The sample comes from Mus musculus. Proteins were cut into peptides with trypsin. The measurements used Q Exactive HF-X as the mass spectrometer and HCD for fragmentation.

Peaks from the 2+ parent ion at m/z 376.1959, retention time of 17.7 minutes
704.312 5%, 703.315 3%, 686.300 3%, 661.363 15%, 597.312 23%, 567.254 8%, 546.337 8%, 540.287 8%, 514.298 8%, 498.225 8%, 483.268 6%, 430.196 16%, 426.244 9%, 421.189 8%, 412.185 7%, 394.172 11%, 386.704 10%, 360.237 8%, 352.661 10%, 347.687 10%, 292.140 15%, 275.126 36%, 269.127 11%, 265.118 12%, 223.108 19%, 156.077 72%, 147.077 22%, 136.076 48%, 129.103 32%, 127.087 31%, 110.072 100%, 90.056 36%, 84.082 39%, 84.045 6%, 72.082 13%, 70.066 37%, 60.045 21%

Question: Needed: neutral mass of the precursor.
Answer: 750.377 Da. Working: subtract the proton mass 1.00728 from the m/z, then multiply by 2.

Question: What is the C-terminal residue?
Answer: Arginine [R].

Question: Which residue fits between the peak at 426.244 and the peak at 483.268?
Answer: The gap amounts to 57.024; the matching residue is glycine (G) at residue mass 57.021.

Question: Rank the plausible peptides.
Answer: GPGGGPPGR
Assignment confidence: very high, 99%

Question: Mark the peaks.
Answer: 70.066 immonium P, 127.087 a2, 269.127 b4, 347.687 y8++, 426.244 y4, 483.268 y5, 540.287 y6, 597.312 y7

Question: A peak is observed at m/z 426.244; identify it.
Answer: You are looking at y4 at m/z 426.244, which corresponds to the last 4 residues (PPGR), charge 1+.